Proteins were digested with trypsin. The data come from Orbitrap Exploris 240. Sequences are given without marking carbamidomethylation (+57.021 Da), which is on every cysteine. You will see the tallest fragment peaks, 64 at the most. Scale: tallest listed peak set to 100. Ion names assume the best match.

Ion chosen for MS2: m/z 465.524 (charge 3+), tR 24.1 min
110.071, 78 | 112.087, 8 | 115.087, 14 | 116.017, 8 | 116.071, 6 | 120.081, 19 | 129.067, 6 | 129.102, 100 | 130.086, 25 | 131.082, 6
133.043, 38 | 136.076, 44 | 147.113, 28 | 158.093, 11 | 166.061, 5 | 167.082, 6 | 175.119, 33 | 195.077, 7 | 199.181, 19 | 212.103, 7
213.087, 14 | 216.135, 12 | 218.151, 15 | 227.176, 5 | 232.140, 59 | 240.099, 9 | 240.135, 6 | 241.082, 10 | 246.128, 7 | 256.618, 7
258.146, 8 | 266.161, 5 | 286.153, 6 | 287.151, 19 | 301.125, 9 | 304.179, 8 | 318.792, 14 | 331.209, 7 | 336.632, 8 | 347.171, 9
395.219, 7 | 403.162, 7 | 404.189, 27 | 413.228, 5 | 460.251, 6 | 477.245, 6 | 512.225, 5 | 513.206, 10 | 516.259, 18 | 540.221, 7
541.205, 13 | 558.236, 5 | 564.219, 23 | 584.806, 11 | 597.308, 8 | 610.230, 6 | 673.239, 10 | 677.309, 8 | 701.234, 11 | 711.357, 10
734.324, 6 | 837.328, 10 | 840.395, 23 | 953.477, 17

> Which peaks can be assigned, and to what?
{"175.119": "y1 +R", "232.140": "y2 +G", "347.171": "y3 +N(+0.98)", "404.189": "y4 +G", "564.219": "y5 +C", "677.309": "y6 +I", "837.328": "y7 +C", "558.236": "b4", "158.093": "y1-17", "240.099": "b2-18", "241.082": "b2-17", "403.162": "b3-18", "540.221": "b4-18", "541.205": "b4-17", "701.234": "b5-17", "110.071": "immonium H", "112.087": "immonium R-17", "133.043": "immonium C(cam)", "136.076": "immonium Y"}

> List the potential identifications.
1. QEYHCICGN(+0.98)GR [very high, 99%]

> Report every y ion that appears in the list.
y1, y2, y3, y4, y5, y6 and y7.

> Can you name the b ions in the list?
b4.